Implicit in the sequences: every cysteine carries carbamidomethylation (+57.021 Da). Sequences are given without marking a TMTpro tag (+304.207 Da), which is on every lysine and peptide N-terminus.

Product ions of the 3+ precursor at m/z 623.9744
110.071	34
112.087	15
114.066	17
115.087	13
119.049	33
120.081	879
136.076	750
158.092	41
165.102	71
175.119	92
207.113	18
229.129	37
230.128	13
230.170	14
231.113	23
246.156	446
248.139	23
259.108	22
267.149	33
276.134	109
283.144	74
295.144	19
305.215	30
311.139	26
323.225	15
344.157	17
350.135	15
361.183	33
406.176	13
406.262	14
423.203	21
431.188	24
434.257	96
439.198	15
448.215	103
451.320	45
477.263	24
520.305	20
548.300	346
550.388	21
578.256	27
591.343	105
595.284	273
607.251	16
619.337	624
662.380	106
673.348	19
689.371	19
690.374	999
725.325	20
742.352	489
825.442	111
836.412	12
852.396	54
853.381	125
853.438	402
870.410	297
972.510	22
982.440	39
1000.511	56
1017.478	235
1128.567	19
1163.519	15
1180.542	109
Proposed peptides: {"ENAAYFQFFSDAR": "99%"}
Mods: only the fixed ones | Precursor error: -0.2 ppm | Share of listed intensity explained: 94% | Cleavages seen: 12 of 12 | From protein: Microtubule-actin cross-linking factor 1 (Macf1, D3ZHV2) | Residues: 784-796 | Taxon: Rattus norvegicus | Measured neutral mass: 1868.901 Da
Identified fragments: y1 (175.119), y2 (246.156), y3 (361.183), y4 (448.215), y5 (595.284), y6 (742.352), y7 (870.410), y8 (1017.478), y9 (1180.542), b1 (434.257), b2 (548.300), b3 (619.337), b4 (690.374), b5 (853.438), b6 (1000.511), b7 (1128.567), y1-NH3 (158.092), y2-NH3 (229.129), y3-NH3 (344.157), y4-NH3 (431.188), y5-NH3 (578.256), y6-NH3 (725.325), y7-H2O (852.396), y7-NH3 (853.381), y9-NH3 (1163.519), b4-NH3 (673.348), b5-NH3 (836.412), a1 (406.262), a2 (520.305), a3 (591.343), a4 (662.380), a5 (825.442), a6 (972.510), int. FQ-CO (248.139), int. FF-CO (267.149), int. FQ (276.134), int. YF-CO (283.144), int. FF (295.144), int. YF (311.139), int. FSD (350.135), int. FQF (423.203), int. YFQ (439.198), immonium R-NH3 (112.087), immonium F (120.081), immonium Y (136.076), tag ion (305.215)

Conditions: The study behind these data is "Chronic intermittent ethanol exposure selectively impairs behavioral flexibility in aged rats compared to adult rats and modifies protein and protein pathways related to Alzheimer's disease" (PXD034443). In terms of species, the sample is from Rattus norvegicus. Experimental condition: material: hippocampus; time: aged (70 weeks old at start); tmt mix: ethanol gavage and water gavage rats; fraction: 3. Protease: trypsin. Measured on Q Exactive HF.